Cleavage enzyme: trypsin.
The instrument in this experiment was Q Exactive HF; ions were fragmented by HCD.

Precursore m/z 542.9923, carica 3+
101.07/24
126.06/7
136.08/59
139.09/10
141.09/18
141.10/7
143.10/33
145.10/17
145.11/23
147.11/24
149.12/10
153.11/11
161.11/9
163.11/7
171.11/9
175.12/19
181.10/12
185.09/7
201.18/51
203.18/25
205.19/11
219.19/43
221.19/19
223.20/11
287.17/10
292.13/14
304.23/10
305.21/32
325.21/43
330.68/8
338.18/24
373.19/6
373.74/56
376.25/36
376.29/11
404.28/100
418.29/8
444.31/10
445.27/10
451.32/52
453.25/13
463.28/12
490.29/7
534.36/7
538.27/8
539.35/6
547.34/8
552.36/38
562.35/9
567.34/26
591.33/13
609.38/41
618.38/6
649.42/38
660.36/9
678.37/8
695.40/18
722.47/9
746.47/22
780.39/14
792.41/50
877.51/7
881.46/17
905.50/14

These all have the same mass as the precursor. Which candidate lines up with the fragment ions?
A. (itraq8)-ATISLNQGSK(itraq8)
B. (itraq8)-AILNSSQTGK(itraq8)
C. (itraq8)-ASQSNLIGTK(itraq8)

C, sequence (itraq8)-ASQSNLIGTK(itraq8). b and y ions matched: 2 for A, 3 for B and 10 for C.

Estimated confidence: confident, 99%
Fragment matches:
- y1, 451.32
- y2, 552.36
- y3, 609.38
- y4, 722.47
- b1, 376.25
- b2, 463.28
- b3, 591.33
- b4, 678.37
- b5, 792.41
- b6, 905.50
- y2-H2O, 534.36
- b2-H2O, 445.27
- b4-H2O, 660.36
- a6, 877.51
- immonium Q, 101.07
- cleaved tag, 305.21